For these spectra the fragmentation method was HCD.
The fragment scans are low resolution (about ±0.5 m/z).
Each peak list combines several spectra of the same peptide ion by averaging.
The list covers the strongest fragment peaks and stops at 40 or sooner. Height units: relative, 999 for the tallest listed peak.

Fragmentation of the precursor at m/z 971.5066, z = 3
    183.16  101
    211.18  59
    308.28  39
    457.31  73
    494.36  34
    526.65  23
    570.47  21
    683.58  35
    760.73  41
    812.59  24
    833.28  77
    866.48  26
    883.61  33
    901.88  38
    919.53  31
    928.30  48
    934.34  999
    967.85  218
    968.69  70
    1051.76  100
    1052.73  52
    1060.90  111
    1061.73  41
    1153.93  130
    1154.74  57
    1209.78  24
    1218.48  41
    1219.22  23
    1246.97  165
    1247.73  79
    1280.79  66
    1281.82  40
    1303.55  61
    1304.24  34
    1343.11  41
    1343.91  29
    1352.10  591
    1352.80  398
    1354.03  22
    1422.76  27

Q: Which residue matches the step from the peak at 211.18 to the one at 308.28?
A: A residue mass of 97.05, that of proline (P), matches the observed gap of 97.10.

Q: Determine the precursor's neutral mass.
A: 2911.498 Da, which is the difference m/z − 1.00728 multiplied by 3.

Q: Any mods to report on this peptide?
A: No reportable modification.

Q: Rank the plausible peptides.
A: LPPLGEWWPGDRIDAGTPAAELLPGAGR, very high, 99%

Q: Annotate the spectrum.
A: a_2 183.16 | b_2 211.18 | b_3 308.28 | y_5 457.31 | y_6 570.47 | y_7 683.58 | y_8 812.59 | y_17(2+) 833.28 | y_9-17 866.48 | y_9 883.61 | y_20(2+) 967.85 | y_11 1051.76 | y_11 M+1 1052.73 | y_21(2+) 1060.90 | y_22(2+) 1153.93 | y_13 1209.78 | y_24(2+) 1246.97 | y_14 1280.79 | y_14 M+1 1281.82 | y_26(2+) 1352.10

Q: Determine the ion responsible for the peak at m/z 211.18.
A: What appears at m/z 211.18 is b_2, namely the first 2 residues (LP), charge 1+.

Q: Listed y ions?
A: y5, y6, y7, y8, y9, y11, y13, y14, y17, y20, y21, y22, y24 and y26.

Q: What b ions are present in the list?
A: b2 and b3.